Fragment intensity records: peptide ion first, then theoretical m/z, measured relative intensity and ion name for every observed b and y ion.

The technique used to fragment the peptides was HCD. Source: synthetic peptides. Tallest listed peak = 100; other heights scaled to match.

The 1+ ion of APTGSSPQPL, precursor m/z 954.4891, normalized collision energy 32
132.102:7 "y1"
169.097:14 "b2"
229.155:100 "y2"
327.166:8 "b4"
414.198:14 "b5"
454.266:62 "y4"
501.230:42 "b6"
541.298:11 "y5"
726.342:66 "b8"
883.452:12 "y9"

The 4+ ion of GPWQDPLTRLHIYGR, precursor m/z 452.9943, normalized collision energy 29
155.081:24 "b2"
175.119:4 "y1"
232.140:5 "y2"
254.648:4 "y4²⁺"
341.161:7 "b3"
395.204:32 "y3"
409.244:61 "y10³⁺"
447.586:4 "y11³⁺"
457.770:4 "y7²⁺"
469.219:2 "b4"
490.272:3 "y12³⁺"
508.288:58 "y4"
552.299:8 "y13³⁺"
564.835:30 "y9²⁺"
584.246:6 "b5"
613.362:100 "y10²⁺"
645.347:3 "y5"
651.341:2 "b11²⁺"
670.875:24 "y11²⁺"
734.905:16 "y12²⁺"
758.431:2 "y6"

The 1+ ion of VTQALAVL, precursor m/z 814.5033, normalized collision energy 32
201.123:9 "b2"
231.170:10 "y2"
329.182:43 "b3"
400.219:100 "b4"
513.303:34 "b5"
584.340:60 "b6"
683.409:12 "b7"

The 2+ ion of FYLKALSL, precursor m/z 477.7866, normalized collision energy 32
132.102:71 "y1"
219.134:69 "y2"
311.139:45 "b2"
531.350:48 "y5"
623.355:12 "b5"
644.434:100 "y6"
736.439:16 "b6"
807.497:16 "y7"

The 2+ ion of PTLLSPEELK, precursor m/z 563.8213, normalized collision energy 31
147.113:32 "y1"
199.108:74 "b2"
260.197:25 "y2"
312.192:45 "b3"
389.239:9 "y3"
425.276:11 "b4"
512.308:9 "b5"
518.282:5 "y4"
615.335:71 "y5"
702.367:98 "y6"
738.403:4 "b7"
815.451:84 "y7"
867.446:6 "b8"
928.535:100 "y8"
980.530:3 "b9"
1029.583:64 "y9"

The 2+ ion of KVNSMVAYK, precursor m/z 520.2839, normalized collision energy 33
147.113:80 "y1"
228.171:10 "b2"
310.176:54 "y2"
381.213:36 "y3"
480.282:18 "y4"
560.286:15 "b5"
611.322:18 "y5"
659.354:28 "b6"
698.354:28 "y6"
730.392:36 "b7"
812.397:100 "y7"
893.455:10 "b8"
911.466:80 "y8"

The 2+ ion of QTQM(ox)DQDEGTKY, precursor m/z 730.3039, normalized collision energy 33
182.081:15 "y1"
230.114:33 "b2"
310.176:100 "y2"
358.172:11 "b3"
411.224:20 "y3"
468.245:61 "y4"
505.208:7 "b4"
551.721:4 "y9²⁺"
597.288:54 "y5"
615.751:4 "y10²⁺"
620.234:12 "b5"
639.767:16 "b11²⁺"
666.275:5 "y11²⁺"
712.315:70 "y6"
840.373:34 "y7"
955.400:72 "y8"
1102.436:44 "y9"
1230.494:12 "y10"

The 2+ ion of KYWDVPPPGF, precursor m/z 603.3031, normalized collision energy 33
166.086:20 "y1"
223.108:3 "y2"
292.166:4 "b2"
320.160:58 "y3"
346.674:2 "b5²⁺"
395.200:17 "b6²⁺"
417.213:84 "y4"
443.727:3 "b7²⁺"
478.245:11 "b3"
514.266:73 "y5"
593.272:15 "b4"
692.340:100 "b5"
789.393:17 "b6"
886.446:8 "b7"
1040.520:5 "b9"

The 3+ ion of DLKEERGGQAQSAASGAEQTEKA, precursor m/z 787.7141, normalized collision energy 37
218.150:100 "y2"
229.118:18 "b2"
347.193:27 "y3"
414.714:9 "b7²⁺"
448.240:48 "y4"
486.256:18 "b4"
507.254:21 "b9²⁺"
542.773:32 "b10²⁺"
576.299:31 "y5"
606.802:28 "b11²⁺"
615.298:7 "b5"
650.318:20 "b12²⁺"
685.837:8 "b13²⁺"
705.341:25 "y6"
721.355:8 "b14²⁺"
771.400:19 "b6"
776.378:21 "y7"
793.382:9 "b16²⁺"
828.421:23 "b7"
833.400:47 "y8"
885.442:19 "b8"
920.432:71 "y9"
938.443:8 "y19²⁺"
991.469:50 "y10"
1002.964:9 "y20²⁺"
1013.501:34 "b9"
1062.506:20 "y11"
1067.012:8 "y21²⁺"
1084.538:46 "b10"
1149.538:33 "y12"
1212.597:17 "b11"

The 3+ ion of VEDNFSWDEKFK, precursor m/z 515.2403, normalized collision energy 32
147.113:25 "y1"
229.118:46 "b2"
294.181:37 "y2"
333.676:4 "y5²⁺"
344.145:6 "b3"
422.276:21 "y3"
426.716:9 "y6²⁺"
458.188:12 "b4"
470.232:11 "y7²⁺"
543.766:18 "y8²⁺"
551.319:33 "y4"
600.788:16 "y9²⁺"
605.257:7 "b5"
658.301:38 "y10²⁺"
666.346:63 "y5"
692.289:2 "b6"
722.823:33 "y11²⁺"
852.425:70 "y6"
939.457:100 "y7"
1086.526:27 "y8"
1200.568:6 "y9"

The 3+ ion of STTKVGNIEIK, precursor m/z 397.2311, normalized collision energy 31
147.113:100 "y1"
189.087:22 "b2"
260.197:58 "y2"
389.239:20 "y3"
450.779:23 "y8²⁺"
501.303:19 "y9²⁺"
502.324:15 "y4"
551.827:13 "y10²⁺"
616.366:8 "y5"
673.388:46 "y6"
772.456:70 "y7"
900.551:7 "y8"

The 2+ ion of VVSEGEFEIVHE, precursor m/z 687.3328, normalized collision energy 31
199.144:72 "b2"
286.176:15 "b3"
497.272:20 "y4"
588.264:2 "y10²⁺"
626.314:13 "y5"
773.383:22 "y6"
902.425:9 "y7"
959.447:47 "y8"
1088.490:12 "y9"
1175.521:100 "y10"
1274.590:5 "y11"

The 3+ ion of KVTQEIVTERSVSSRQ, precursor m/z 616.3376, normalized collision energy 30
147.076:2 "y1"
228.171:8 "b2"
329.218:2 "b3"
410.225:4 "y7²⁺"
477.242:2 "y4"
525.270:4 "y9²⁺"
574.805:6 "y10²⁺"
586.320:2 "b5"
631.347:14 "y11²⁺"
663.342:2 "y6"
695.868:16 "y12²⁺"
699.404:1 "b6"
759.897:16 "y13²⁺"
810.421:100 "y14²⁺"
859.955:39 "y15²⁺"

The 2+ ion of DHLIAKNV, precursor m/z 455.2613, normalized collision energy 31
118.086:4 "y1"
232.129:11 "y2"
253.093:100 "b2"
339.700:3 "b6²⁺"
360.224:10 "y3"
366.177:54 "b3"
396.722:7 "b7²⁺"
397.748:4 "y7²⁺"
431.261:12 "y4"
479.261:17 "b4"
544.345:11 "y5"
550.298:15 "b5"
657.429:11 "y6"
678.393:5 "b6"